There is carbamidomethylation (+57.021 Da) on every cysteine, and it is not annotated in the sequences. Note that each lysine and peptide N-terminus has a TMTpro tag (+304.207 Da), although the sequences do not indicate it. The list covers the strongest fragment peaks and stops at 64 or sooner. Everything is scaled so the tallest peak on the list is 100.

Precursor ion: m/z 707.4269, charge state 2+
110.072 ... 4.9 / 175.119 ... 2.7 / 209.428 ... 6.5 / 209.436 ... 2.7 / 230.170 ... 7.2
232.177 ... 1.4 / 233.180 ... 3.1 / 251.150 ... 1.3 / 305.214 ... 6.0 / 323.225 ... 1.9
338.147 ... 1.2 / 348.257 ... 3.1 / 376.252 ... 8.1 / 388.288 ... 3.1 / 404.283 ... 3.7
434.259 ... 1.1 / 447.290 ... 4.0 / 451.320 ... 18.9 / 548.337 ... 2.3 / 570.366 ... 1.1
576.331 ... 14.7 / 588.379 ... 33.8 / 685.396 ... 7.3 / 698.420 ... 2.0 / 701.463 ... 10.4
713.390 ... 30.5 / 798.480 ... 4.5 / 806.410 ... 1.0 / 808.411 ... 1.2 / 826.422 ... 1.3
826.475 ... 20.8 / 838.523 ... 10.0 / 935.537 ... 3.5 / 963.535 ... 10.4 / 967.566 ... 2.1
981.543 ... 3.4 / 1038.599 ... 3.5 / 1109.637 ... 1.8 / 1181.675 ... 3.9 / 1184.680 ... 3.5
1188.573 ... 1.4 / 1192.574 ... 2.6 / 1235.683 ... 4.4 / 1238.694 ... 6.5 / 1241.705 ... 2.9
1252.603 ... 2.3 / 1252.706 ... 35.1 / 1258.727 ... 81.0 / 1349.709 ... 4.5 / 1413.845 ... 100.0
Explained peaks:
451.32  y(1)
588.38  y(2)
701.46  y(3)
838.52  y(4)
967.57  y(5)
1038.60  y(6)
376.25  b(1)
447.29  b(2)
576.33  b(3)
713.39  b(4)
826.48  b(5)
963.54  b(6)
570.37  y(2)-H2O
348.26  a(1)
548.34  a(3)
685.40  a(4)
798.48  a(5)
935.54  a(6)
698.42  parent-H2O^2+
1413.85  parent
338.15  int(AEH)
110.07  Imm-H
305.21  whole tag
Candidate: AAEHIHK
Reliability: 99%
Other candidates: n/a
Modifications: only the fixed ones
Chemical formula: C51[13C]14H106N14[15N]4O16
Precursor mass error: +0.5 ppm
Cleavages seen: 6 of 6
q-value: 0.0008
Protein match: 5-phosphohydroxy-L-lysine phospho-lyase (LOC103068075, A0A9F3QSN5)

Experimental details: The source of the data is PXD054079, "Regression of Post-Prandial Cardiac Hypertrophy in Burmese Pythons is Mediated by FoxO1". Species: Python bivittatus. Experimental condition: material: heart ventricle tissue; mixed: pooled feeding timepoints (TMT multiplex). Protein digestion was performed with trypsin. Source instrument: Q Exactive HF-X. Where isotope peaks gave a fragment's charge, it was converted to its singly charged m/z.